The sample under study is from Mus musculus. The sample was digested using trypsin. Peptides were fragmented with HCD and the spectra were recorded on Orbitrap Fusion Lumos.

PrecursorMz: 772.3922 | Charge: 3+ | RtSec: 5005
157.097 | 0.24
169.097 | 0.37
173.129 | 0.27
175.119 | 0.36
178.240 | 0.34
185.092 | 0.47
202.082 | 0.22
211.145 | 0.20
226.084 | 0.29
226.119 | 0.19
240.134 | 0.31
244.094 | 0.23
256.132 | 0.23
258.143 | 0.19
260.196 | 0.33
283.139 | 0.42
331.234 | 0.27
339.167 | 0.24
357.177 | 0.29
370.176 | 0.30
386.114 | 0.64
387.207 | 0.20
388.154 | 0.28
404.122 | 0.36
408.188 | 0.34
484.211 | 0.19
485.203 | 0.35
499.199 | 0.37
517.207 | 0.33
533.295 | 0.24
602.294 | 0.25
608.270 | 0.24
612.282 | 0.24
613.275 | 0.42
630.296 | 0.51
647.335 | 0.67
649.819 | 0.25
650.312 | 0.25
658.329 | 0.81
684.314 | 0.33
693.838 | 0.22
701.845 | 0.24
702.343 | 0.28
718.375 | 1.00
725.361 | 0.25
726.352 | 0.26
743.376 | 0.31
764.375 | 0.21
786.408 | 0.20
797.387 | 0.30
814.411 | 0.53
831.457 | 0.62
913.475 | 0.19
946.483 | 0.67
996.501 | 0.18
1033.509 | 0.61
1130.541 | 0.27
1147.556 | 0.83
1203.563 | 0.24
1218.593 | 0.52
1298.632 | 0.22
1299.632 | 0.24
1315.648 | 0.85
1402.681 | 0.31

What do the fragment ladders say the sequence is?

The uncharged mass of the precursor at m/z 772.3922 (3+) is 2314.155 Da.

The y ions, taken from the C-terminus, build up from water plus a proton (19.018):
y2 260.196: +241.178 = tentatively K + L/I, order unknown
y3 331.234: +71.038 = A
y5 533.295: +202.061 = tentatively A + M, or D + S, order unknown
y6 647.335: +114.040 = N
y7 718.375: +71.040 = A
y8 831.457: +113.082 = L/I
y9 946.483: +115.026 = D
y10 1033.509: +87.026 = S
y11 1147.556: +114.047 = N
y12 1218.593: +71.037 = A
y13 1315.648: +97.055 = P
y14 1402.681: +87.033 = S
From the final y ion to the whole peptide (MH+): 912.48 = a gap (residues unknown)

The b series goes from the N-terminus, and its starting value is a proton (1.007):
b2 244.094: +243.087 = tentatively D + Q, or E + N, or G + W, order unknown
b3 404.122: +160.028 = C(+57.02)
b4 517.207: +113.085 = L/I
b5 630.296: +113.089 = L/I
b6 743.376: +113.080 = L/I
b7 814.411: +71.035 = A
b8 913.475: +99.064 = V

These steps get as far as <243.087>C(cam)LLLAVSPANSDLAN<202.061>A<241.178>, leaving the gaps open. L = Leu or Ile.

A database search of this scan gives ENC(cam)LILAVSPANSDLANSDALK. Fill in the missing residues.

Gap 243.087 -> EN (243.086)
Gap 202.061 -> SD (202.059)
Gap 241.178 -> LK (241.179)
Total: 2314.147 Da calculated, 2314.155 Da from the precursor.

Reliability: 99%
Ions assigned: 718.375 [y7+], 1315.648 [y13+], 1147.556 [y11+], 658.329 [y13++], 946.483 [y9+], 647.335 [y6+], 386.114 [b3-H2O+], 831.457 [y8+], 1033.509 [y10+], 814.411 [b7+], 1218.593 [y12+], 630.296 [b5+], 185.092 [internal SP], 283.139 [internal PAN], 499.199 [b4-H2O+], 169.097 [internal PA], 404.122 [b3+], 517.207 [b4+], 260.196 [y2+], 1402.681 [y14+], 743.376 [b6+], 797.387 [b7-NH3+], 226.084 [b2-H2O+], 702.343 [y14++ 13C], 1130.541 [y11-NH3+], 331.234 [y3+], 726.352 [b6-NH3+], 725.361 [b6-H2O+], 602.294 [a5+], 649.819 [y13-NH3++], 701.845 [y14++], 533.295 [y5+], 612.282 [b5-H2O+], 1299.632 [y13-NH3+ 13C], 157.097 [internal SP-CO], 244.094 [b2+], 202.082 [internal NS], 1298.632 [y13-NH3+], 387.207 [internal C(cam)LI], 913.475 [b8+], 258.143 [y5-H2O++]